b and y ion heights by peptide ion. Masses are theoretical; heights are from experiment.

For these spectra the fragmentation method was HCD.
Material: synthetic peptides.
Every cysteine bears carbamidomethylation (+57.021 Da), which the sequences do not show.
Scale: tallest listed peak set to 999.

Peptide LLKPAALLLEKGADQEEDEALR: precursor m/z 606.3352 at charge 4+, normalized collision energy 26
* pico 175.119 intens. 130 <y1>
* pico 227.175 intens. 120 <b2>
* pico 288.203 intens. 140 <y2>
* pico 297.702 intens. 20 <b6(2+)>
* pico 302.158 intens. 40 <y5(2+)>
* pico 354.244 intens. 160 <b7(2+)>
* pico 355.270 intens. 40 <b3>
* pico 359.240 intens. 300 <y3>
* pico 366.680 intens. 40 <y6(2+)>
* pico 410.786 intens. 230 <b8(2+)>
* pico 431.201 intens. 20 <y7(2+)>
* pico 467.328 intens. 70 <b9(2+)>
* pico 488.283 intens. 300 <y4>
* pico 495.230 intens. 10 <y8(2+)>
* pico 521.315 intens. 20 <b15(3+)>
* pico 523.360 intens. 20 <b5>
* pico 531.850 intens. 20 <b10(2+)>
* pico 534.925 intens. 20 <y14(3+)>
* pico 564.329 intens. 30 <b16(3+)>
* pico 572.620 intens. 20 <y15(3+)>
* pico 594.397 intens. 360 <b6>
* pico 595.897 intens. 30 <b11(2+)>
* pico 603.310 intens. 999 <y5>
* pico 624.408 intens. 20 <b12(2+)>
* pico 659.926 intens. 100 <b13(2+)>
* pico 680.821 intens. 70 <y12(2+)>
* pico 690.023 intens. 20 <y19(3+)>
* pico 707.481 intens. 749 <b7>
* pico 717.440 intens. 320 <b14(2+)>
* pico 732.352 intens. 689 <y6>
* pico 732.722 intens. 50 <y20(3+)>
* pico 745.342 intens. 240 <y13(2+)>
* pico 781.469 intens. 380 <b15(2+)>
* pico 801.884 intens. 500 <y14(2+)>
* pico 820.565 intens. 350 <b8>
* pico 845.991 intens. 320 <b16(2+)>
* pico 858.426 intens. 170 <y15(2+)>
* pico 861.395 intens. 210 <y7>
* pico 910.512 intens. 50 <b17(2+)>
* pico 933.650 intens. 40 <b9>
* pico 968.025 intens. 40 <b18(2+)>
* pico 989.453 intens. 30 <y8>
* pico 1062.692 intens. 40 <b10>
* pico 1232.539 intens. 20 <y11>

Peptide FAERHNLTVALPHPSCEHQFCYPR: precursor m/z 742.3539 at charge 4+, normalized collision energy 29
* pico 175.119 intens. 10 <y1>
* pico 378.183 intens. 80 <b6(2+)>
* pico 434.725 intens. 100 <b7(2+)>
* pico 435.235 intens. 30 <y3>
* pico 485.249 intens. 110 <b8(2+)>
* pico 534.783 intens. 80 <b9(2+)>
* pico 539.894 intens. 10 <y12(3+)>
* pico 570.301 intens. 220 <b10(2+)>
* pico 572.245 intens. 40 <y13(3+)>
* pico 595.266 intens. 30 <y4>
* pico 626.844 intens. 40 <b11(2+)>
* pico 641.315 intens. 20 <b5>
* pico 692.282 intens. 20 <y10(2+)>
* pico 740.808 intens. 290 <y11(2+)>
* pico 742.360 intens. 999 <b19(3+)>
* pico 743.899 intens. 20 <b13(2+)>
* pico 755.358 intens. 30 <b6>
* pico 791.383 intens. 10 <b20(3+)>
* pico 809.338 intens. 50 <y12(2+)>
* pico 857.864 intens. 200 <y13(2+)>
* pico 868.442 intens. 20 <b7>
* pico 870.393 intens. 40 <y6>
* pico 914.406 intens. 30 <y14(2+)>
* pico 949.925 intens. 60 <y15(2+)>
* pico 969.490 intens. 20 <b8>
* pico 980.478 intens. 20 <b17(2+)>
* pico 999.459 intens. 40 <y16(2+)>
* pico 1007.452 intens. 20 <y7>
* pico 1049.983 intens. 20 <y17(2+)>
* pico 1139.596 intens. 40 <b10>
* pico 1252.680 intens. 50 <b11>
* pico 1383.557 intens. 20 <y10>
* pico 1480.610 intens. 70 <y11>

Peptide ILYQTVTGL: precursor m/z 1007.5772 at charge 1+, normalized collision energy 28
* pico 227.175 intens. 835 <b2>
* pico 290.171 intens. 367 <y3>
* pico 390.239 intens. 379 <b3>
* pico 490.287 intens. 278 <y5>
* pico 518.297 intens. 506 <b4>
* pico 618.346 intens. 303 <y6>
* pico 619.345 intens. 999 <b5>
* pico 718.413 intens. 607 <b6>
* pico 781.409 intens. 177 <y7>
* pico 819.461 intens. 316 <b7>
* pico 876.483 intens. 215 <b8>

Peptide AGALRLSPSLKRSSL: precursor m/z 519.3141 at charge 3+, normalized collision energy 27
* pico 444.269 intens. 999 <y8(2+)>
* pico 590.362 intens. 999 <y5>
* pico 669.404 intens. 500 <b7>
* pico 742.949 intens. 999 <y14(2+)>

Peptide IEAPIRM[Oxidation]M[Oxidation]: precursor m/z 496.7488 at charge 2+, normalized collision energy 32
* pico 166.053 intens. 70 <y1>
* pico 243.134 intens. 999 <b2>
* pico 313.089 intens. 20 <y2>
* pico 314.171 intens. 130 <b3>
* pico 340.167 intens. 619 <y5(2+)>
* pico 375.685 intens. 140 <y6(2+)>
* pico 469.190 intens. 110 <y3>
* pico 582.274 intens. 140 <y4>
* pico 679.327 intens. 669 <y5>
* pico 750.364 intens. 629 <y6>
* pico 879.406 intens. 230 <y7>

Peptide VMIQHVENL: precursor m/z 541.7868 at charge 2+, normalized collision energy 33
* pico 132.102 intens. 350 <y1>
* pico 231.116 intens. 999 <b2>
* pico 246.145 intens. 340 <y2>
* pico 305.163 intens. 20 <b5(2+)>
* pico 344.200 intens. 60 <b3>
* pico 375.187 intens. 50 <y3>
* pico 419.218 intens. 50 <b7(2+)>
* pico 472.259 intens. 70 <b4>
* pico 474.256 intens. 40 <y4>
* pico 609.318 intens. 839 <b5>
* pico 611.315 intens. 729 <y5>
* pico 708.386 intens. 529 <b6>
* pico 739.373 intens. 310 <y6>
* pico 837.429 intens. 480 <b7>
* pico 852.457 intens. 819 <y7>
* pico 951.472 intens. 240 <b8>
* pico 983.498 intens. 360 <y8>

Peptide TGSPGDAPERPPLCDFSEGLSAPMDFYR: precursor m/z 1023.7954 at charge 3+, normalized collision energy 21
* pico 246.108 intens. 111 <b3>
* pico 515.210 intens. 222 <b6>
* pico 586.247 intens. 166 <b7>
* pico 775.849 intens. 111 <b15(2+)>
* pico 828.371 intens. 999 <y6>
* pico 849.383 intens. 166 <b16(2+)>
* pico 892.899 intens. 166 <b17(2+)>
* pico 899.408 intens. 444 <y7>
* pico 954.419 intens. 55 <y16(2+)>
* pico 957.420 intens. 278 <b18(2+)>
* pico 968.443 intens. 222 <b10>
* pico 985.931 intens. 166 <b19(2+)>
* pico 986.440 intens. 999 <y8>
* pico 1042.473 intens. 611 <b20(2+)>
* pico 1051.472 intens. 222 <y18(2+)>
* pico 1085.989 intens. 444 <b21(2+)>
* pico 1099.524 intens. 166 <y9>
* pico 1121.508 intens. 278 <b22(2+)>
* pico 1156.546 intens. 389 <y10>
* pico 1242.570 intens. 666 <y21(2+)>
* pico 1278.088 intens. 333 <y22(2+)>
* pico 1372.620 intens. 111 <y12>
* pico 1412.639 intens. 222 <y25(2+)>

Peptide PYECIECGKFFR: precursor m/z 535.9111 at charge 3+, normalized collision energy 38
* pico 175.119 intens. 490 <y1>
* pico 261.123 intens. 470 <b2>
* pico 299.179 intens. 20 <y4(2+)>
* pico 322.187 intens. 340 <y2>
* pico 327.690 intens. 40 <y5(2+)>
* pico 390.166 intens. 310 <b3>
* pico 407.705 intens. 310 <y6(2+)>
* pico 469.256 intens. 799 <y3>
* pico 472.226 intens. 110 <y7(2+)>
* pico 528.768 intens. 120 <y8(2+)>
* pico 550.197 intens. 310 <b4>
* pico 597.351 intens. 180 <y4>
* pico 608.784 intens. 300 <y9(2+)>
* pico 654.372 intens. 709 <y5>
* pico 663.281 intens. 50 <b5>
* pico 673.305 intens. 110 <y10(2+)>
* pico 754.837 intens. 80 <y11(2+)>
* pico 792.323 intens. 20 <b6>
* pico 814.403 intens. 859 <y6>
* pico 943.445 intens. 999 <y7>
* pico 1056.530 intens. 380 <y8>
* pico 1216.560 intens. 270 <y9>
* pico 1345.603 intens. 40 <y10>

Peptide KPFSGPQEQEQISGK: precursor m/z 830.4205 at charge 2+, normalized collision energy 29
* pico 147.113 intens. 100 <y1>
* pico 204.134 intens. 360 <y2>
* pico 226.155 intens. 310 <b2>
* pico 291.166 intens. 879 <y3>
* pico 373.223 intens. 210 <b3>
* pico 404.250 intens. 290 <y4>
* pico 460.255 intens. 180 <b4>
* pico 500.248 intens. 40 <b9(2+)>
* pico 517.277 intens. 170 <b5>
* pico 532.309 intens. 210 <y5>
* pico 564.770 intens. 110 <b10(2+)>
* pico 628.799 intens. 200 <b11(2+)>
* pico 661.352 intens. 100 <y6>
* pico 685.341 intens. 100 <b12(2+)>
* pico 717.847 intens. 110 <y13(2+)>
* pico 742.388 intens. 40 <b7>
* pico 757.368 intens. 160 <b14(2+)>
* pico 766.373 intens. 999 <y14(2+)>
* pico 789.410 intens. 150 <y7>
* pico 871.431 intens. 140 <b8>
* pico 918.453 intens. 100 <y8>
* pico 999.489 intens. 160 <b9>
* pico 1128.532 intens. 310 <b10>
* pico 1143.564 intens. 300 <y10>
* pico 1200.585 intens. 380 <y11>
* pico 1256.591 intens. 250 <b11>
* pico 1287.618 intens. 420 <y12>
* pico 1369.675 intens. 410 <b12>
* pico 1434.686 intens. 290 <y13>
* pico 1456.707 intens. 140 <b13>
* pico 1513.728 intens. 50 <b14>
* pico 1531.739 intens. 240 <y14>

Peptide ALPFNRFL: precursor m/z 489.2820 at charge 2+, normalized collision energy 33
* pico 132.102 intens. 20 <y1>
* pico 185.128 intens. 90 <b2>
* pico 279.170 intens. 20 <y2>
* pico 397.221 intens. 999 <y6(2+)>
* pico 435.271 intens. 30 <y3>
* pico 549.314 intens. 509 <y4>
* pico 696.383 intens. 919 <y5>
* pico 793.436 intens. 939 <y6>

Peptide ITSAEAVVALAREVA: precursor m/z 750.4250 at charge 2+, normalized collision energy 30
* pico 189.123 intens. 40 <y2>
* pico 215.139 intens. 280 <b2>
* pico 302.171 intens. 30 <b3>
* pico 373.208 intens. 60 <b4>
* pico 474.267 intens. 200 <y4>
* pico 502.251 intens. 100 <b5>
* pico 545.304 intens. 380 <y5>
* pico 573.288 intens. 190 <b6>
* pico 591.846 intens. 50 <b12(2+)>
* pico 656.367 intens. 70 <b13(2+)>
* pico 658.388 intens. 330 <y6>
* pico 672.356 intens. 170 <b7>
* pico 729.425 intens. 729 <y7>
* pico 771.425 intens. 40 <b8>
* pico 828.494 intens. 999 <y8>
* pico 842.462 intens. 40 <b9>
* pico 927.562 intens. 490 <y9>
* pico 955.546 intens. 10 <b10>
* pico 998.599 intens. 470 <y10>
* pico 1127.642 intens. 270 <y11>
* pico 1182.684 intens. 40 <b12>
* pico 1198.679 intens. 130 <y12>
* pico 1285.711 intens. 280 <y13>
* pico 1311.727 intens. 80 <b13>
* pico 1386.759 intens. 60 <y14>

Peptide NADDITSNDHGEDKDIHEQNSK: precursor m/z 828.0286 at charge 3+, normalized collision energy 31
* pico 186.087 intens. 549 <b2>
* pico 234.145 intens. 110 <y2>
* pico 416.141 intens. 290 <b4>
* pico 428.220 intens. 90 <y7(2+)>
* pico 476.246 intens. 80 <y4>
* pico 549.781 intens. 110 <y9(2+)>
* pico 605.289 intens. 180 <y5>
* pico 607.294 intens. 80 <y10(2+)>
* pico 700.326 intens. 80 <y12(2+)>
* pico 742.348 intens. 150 <y6>
* pico 768.856 intens. 320 <y13(2+)>
* pico 826.369 intens. 120 <y14(2+)>
* pico 855.432 intens. 220 <y7>
* pico 883.390 intens. 100 <y15(2+)>
* pico 926.906 intens. 410 <y16(2+)>
* pico 977.430 intens. 999 <y17(2+)>
* pico 1033.972 intens. 290 <y18(2+)>
* pico 1091.486 intens. 370 <y19(2+)>
* pico 1148.999 intens. 689 <y20(2+)>
* pico 1399.645 intens. 100 <y12>

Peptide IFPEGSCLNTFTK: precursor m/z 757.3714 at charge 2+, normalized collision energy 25
* pico 147.113 intens. 10 <y1>
* pico 261.160 intens. 50 <b2>
* pico 627.295 intens. 999 <y11(2+)>
* pico 700.829 intens. 70 <y12(2+)>
* pico 883.434 intens. 10 <y7>
* pico 1027.488 intens. 60 <y9>
* pico 1156.530 intens. 20 <y10>
* pico 1253.583 intens. 130 <y11>